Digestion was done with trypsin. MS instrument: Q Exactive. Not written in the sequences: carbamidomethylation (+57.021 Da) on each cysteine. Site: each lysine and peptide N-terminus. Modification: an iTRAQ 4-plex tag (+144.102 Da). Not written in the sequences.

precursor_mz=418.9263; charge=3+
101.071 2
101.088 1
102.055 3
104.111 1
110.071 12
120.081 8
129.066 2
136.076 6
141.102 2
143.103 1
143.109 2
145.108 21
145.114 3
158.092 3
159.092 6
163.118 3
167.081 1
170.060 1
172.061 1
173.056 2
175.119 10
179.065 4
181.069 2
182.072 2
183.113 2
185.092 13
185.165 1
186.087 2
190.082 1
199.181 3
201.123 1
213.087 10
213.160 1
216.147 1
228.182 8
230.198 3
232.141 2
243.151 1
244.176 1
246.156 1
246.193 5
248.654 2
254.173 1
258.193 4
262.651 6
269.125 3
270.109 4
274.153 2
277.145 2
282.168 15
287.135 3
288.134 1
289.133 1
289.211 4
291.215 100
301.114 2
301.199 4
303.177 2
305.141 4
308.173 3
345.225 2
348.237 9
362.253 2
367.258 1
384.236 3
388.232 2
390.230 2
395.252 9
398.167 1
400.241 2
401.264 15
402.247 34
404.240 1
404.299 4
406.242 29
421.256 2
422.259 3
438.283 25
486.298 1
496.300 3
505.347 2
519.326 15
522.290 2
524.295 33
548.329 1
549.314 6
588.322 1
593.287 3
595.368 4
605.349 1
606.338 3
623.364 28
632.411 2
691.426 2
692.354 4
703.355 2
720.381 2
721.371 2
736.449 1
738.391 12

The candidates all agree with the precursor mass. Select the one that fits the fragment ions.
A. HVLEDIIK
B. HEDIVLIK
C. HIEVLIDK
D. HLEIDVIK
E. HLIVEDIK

Select C (HIEVLIDK). Ion types: b and y; matched: 6 for A, 4 for B, 10 for C, 6 for D and 6 for E.

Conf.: near certain, 99%
Matched peaks:
291.215,y1
524.295,b3
406.242,y2
623.364,b4
145.108,tag ion
519.326,y3
282.168,b1
110.071,H immonium
395.252,b2
262.651,b3^2
595.368,a4
496.300,a3
102.055,E immonium
632.411,y4
388.232,y2-H2O
303.177,b4-H2O^2
367.258,a2
605.349,b4-H2O
736.449,b5
254.173,a1
185.165,int(VL-CO)
213.160,int(VL)